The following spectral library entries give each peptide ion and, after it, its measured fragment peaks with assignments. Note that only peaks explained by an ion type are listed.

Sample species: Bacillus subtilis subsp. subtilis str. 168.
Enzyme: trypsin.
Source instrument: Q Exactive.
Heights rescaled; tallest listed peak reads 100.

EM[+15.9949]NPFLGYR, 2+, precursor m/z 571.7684
136.075 20 [Imm-Y]
175.119 27 [y1]
213.087 19 [b2-64]
259.075 51 [b2-18]
277.087 15 [b2]
373.117 28 [b3-18]
395.203 71 [y3]
508.287 49 [y4]
655.356 20 [y5]
752.410 100 [y6]
866.450 57 [y7]
Certainty: 99%

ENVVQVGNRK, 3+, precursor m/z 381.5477
101.071 18 [Imm-Q]
102.055 23 [a1]
129.102 69 [y1-18]
130.086 35 [y1-17]
147.113 36 [y1]
226.082 31 [b2-18]
244.093 12 [b2]
457.250 14 [y4-17]
474.279 100 [y4]
573.347 67 [y5]
684.380 57 [y6-17]
701.404 37 [y6]
800.472 20 [y7]
Certainty: 99%

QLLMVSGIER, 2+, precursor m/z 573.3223
101.071 18 [a1]
102.055 8 [Imm-E]
104.053 16 [Imm-M]
175.119 64 [y1]
214.155 78 [a2]
224.139 57 [b2-18]
242.149 26 [b2]
245.133 9 [internal-LM]
337.223 19 [b3-18]
338.207 53 [b3-17]
355.233 28 [b3]
474.267 11 [y4]
561.300 86 [y5]
564.321 10 [p-18^2+]
660.368 61 [y6]
791.407 74 [y7]
904.491 100 [y8]
Certainty: 99%

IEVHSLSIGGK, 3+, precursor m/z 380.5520
110.072 100 [Imm-H]
129.102 65 [y1-18]
130.086 40 [y1-17]
147.113 61 [y1]
204.134 16 [y2]
215.139 19 [a2]
261.156 40 [y3]
374.239 11 [y4]
399.724 12 [y8^2+]
661.390 41 [y7]
Certainty: 99%

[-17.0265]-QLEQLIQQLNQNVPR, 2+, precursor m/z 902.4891
101.071 10 [Imm-Q]
175.119 11 [y1]
197.129 5 [a2]
225.123 9 [b2]
240.098 19 [internal-EQ-18]
242.152 4 [internal-QL]
258.108 30 [internal-EQ]
272.172 100 [y2]
326.172 7 [a3]
354.166 24 [b3]
371.192 14 [internal-LEQ]
371.242 7 [y3]
482.226 76 [b4]
485.283 5 [y4]
595.313 57 [b5]
708.391 7 [b6]
727.385 17 [y6]
840.458 13 [y7]
968.521 27 [y8]
1079.567 7 [y9-17]
1096.587 62 [y9]
1192.652 6 [y10-17]
1209.662 38 [y10]
Certainty: 99%